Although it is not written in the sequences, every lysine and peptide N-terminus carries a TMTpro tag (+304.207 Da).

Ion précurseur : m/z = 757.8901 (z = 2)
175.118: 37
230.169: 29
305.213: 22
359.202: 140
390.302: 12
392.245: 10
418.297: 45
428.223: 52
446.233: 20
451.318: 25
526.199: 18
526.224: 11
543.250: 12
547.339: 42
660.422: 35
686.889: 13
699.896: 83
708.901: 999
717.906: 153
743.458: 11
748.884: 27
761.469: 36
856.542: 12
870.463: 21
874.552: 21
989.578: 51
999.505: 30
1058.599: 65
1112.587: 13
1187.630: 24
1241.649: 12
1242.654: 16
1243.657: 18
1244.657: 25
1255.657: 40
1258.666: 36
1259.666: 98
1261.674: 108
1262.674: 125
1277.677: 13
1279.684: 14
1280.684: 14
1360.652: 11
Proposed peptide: LELTIDS[+79.9663]PSR
Conf.: confident
Monoisotopic mass: 1513.7714 Da | Error: -3.8 ppm | Explained intensity: 65% | Measured neutral mass: 1513.766 Da | Order taken from the database: P8-S9
Identified fragments: y1 = 175.118; whole tag = 305.213; y3 = 359.202; a1 = 390.302; b1 = 418.297; y4-H3PO4 = 428.223; y4 = 526.199; y5-H3PO4 = 543.250; b2 = 547.339; b3 = 660.422; parent-H3PO4²⁺ = 708.901; b4-H2O = 743.458; parent-H2O²⁺ = 748.884; b4 = 761.469; b5-H2O = 856.542; y8-H3PO4 = 870.463; b5 = 874.552; b6 = 989.578; y9-H3PO4 = 999.505; b7-H3PO4 = 1058.599

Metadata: The sample: fraction: 7. Protein digestion was performed with trypsin. Fragmented using HCD.